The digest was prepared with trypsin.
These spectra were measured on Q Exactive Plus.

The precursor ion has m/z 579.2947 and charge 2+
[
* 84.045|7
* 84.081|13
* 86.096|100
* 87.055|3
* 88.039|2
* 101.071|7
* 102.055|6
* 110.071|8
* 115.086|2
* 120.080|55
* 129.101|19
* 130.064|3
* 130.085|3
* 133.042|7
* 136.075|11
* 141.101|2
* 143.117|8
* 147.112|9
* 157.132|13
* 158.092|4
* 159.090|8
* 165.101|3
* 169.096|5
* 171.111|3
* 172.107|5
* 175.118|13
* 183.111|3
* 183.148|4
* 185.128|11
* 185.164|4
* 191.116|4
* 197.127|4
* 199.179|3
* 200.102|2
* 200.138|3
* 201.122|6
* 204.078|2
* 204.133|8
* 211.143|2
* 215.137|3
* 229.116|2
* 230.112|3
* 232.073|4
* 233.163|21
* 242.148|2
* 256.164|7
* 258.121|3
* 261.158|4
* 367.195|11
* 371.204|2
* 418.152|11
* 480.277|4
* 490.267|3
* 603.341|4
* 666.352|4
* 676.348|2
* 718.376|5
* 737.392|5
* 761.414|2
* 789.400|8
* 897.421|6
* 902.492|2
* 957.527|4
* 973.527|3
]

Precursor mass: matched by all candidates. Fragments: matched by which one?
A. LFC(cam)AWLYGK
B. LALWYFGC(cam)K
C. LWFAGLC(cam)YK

The answer is LFC(cam)AWLYGK, option A. Matches among the b and y ions: 8 for A, 2 for B and 1 for C.

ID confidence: 0.99
Annotation: 147.112 [y1], 204.133 [y2], 367.195 [y3], 480.277 [y4], 666.352 [y5], 737.392 [y6], 897.421 [y7], 261.158 [b2], 129.101 [y1-H2O], 130.085 [y1-NH3], 233.163 [a2], 204.078 [internal C(cam)A-CO], 232.073 [internal C(cam)A], 258.121 [internal AW], 371.204 [internal AWL], 418.152 [internal C(cam)AW], 84.081 [imm. K-NH3], 86.096 [imm. L/I], 120.080 [imm. F], 133.042 [imm. C(cam)], 136.075 [imm. Y], 159.090 [imm. W]